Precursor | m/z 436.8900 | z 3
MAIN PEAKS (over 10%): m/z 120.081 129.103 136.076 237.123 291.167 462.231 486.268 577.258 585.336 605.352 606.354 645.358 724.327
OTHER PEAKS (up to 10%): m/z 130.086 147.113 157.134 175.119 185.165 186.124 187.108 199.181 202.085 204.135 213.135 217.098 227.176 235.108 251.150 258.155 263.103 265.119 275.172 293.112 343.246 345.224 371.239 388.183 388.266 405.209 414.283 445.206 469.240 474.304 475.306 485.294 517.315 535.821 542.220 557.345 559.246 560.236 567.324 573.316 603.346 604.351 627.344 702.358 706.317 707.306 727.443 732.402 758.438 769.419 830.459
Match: RTIDVFDGNSGK (99%)
Modified residues: none | Monoisotopic mass: 1307.6470 Da | Precursor error: +0.9 ppm | Share of listed intensity explained: 72% | Bond coverage: 10 of 11 | Source protein: DNA damage-binding protein 2 (DDB2, Q92466) | Residues: 370-381 | Neutral mass: 1307.648 Da | Residues whose order the peaks leave open: R1-T2
Interpreted peaks: 120.081 (immonium F), 129.103 (y1-H2O), 130.086 (y1-NH3), 147.113 (y1), 186.124 (b3^2), 187.108 (y2-NH3), 204.135 (y2), 235.108 (internal-FD-CO), 258.155 (b2), 263.103 (internal-FD), 291.167 (y3), 343.246 (a3), 371.239 (b3), 388.183 (y4-NH3), 405.209 (y4), 445.206 (y5-NH3), 462.231 (y5), 469.240 (b4-NH3), 486.268 (b4), 557.345 (a5), 559.246 (y6-H2O), 560.236 (y6-NH3), 567.324 (b5-H2O), 577.258 (y6), 585.336 (b5), 706.317 (y7-H2O), 707.306 (y7-NH3), 724.327 (y7), 732.402 (b6)

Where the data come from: This one is from Homo sapiens. The data were collected using HCD fragmentation.